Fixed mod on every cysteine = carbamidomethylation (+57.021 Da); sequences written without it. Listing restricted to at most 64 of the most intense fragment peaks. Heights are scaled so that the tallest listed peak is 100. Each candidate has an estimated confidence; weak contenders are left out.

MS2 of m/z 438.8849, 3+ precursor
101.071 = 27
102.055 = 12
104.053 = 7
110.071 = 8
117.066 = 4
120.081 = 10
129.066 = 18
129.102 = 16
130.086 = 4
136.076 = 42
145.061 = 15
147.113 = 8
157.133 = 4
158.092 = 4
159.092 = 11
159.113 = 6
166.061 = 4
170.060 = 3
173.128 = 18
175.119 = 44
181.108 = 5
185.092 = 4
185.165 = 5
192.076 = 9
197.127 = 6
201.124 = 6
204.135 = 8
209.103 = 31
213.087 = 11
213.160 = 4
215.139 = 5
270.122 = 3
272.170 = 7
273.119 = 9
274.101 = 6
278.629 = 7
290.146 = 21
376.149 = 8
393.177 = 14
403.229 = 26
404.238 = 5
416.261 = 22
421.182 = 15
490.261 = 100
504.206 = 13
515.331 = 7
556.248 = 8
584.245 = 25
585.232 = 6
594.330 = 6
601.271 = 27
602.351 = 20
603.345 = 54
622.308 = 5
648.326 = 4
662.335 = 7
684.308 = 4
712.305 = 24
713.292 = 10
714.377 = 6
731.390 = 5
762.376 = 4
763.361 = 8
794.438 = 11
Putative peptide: AHPDYQLSIDR
Certainty: 0.99
Next best: -
Chemical formula: C57H87N17O19
Mass error: -2.7 ppm
Explained intensity: 61%
Cleavages seen: 9 of 10
Observed mass: 1313.633 Da
Labelled peaks: 490.261 (y4), 603.345 (y5), 175.119 (y1), 136.076 (Imm-Y), 209.103 (b2), 101.071 (Imm-Q), 403.229 (y3), 584.245 (b5), 712.305 (b6), 290.146 (y2), 173.128 (internal LS-CO), 421.182 (b4), 504.206 (internal PDYQ), 213.087 (internal PD), 273.119 (y2-NH3), 376.149 (internal PDY), 110.071 (Imm-H), 556.248 (a5), 201.124 (internal LS), 714.377 (y6-NH3), 181.108 (a2), 622.308 (y10²⁺), 185.092 (internal PD-CO), 158.092 (y1-NH3), 684.308 (a6)

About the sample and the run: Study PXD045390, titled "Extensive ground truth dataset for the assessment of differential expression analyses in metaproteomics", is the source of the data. The proteins had been digested by trypsin. Fragmentation by HCD; spectra measured on Orbitrap Exploris 480.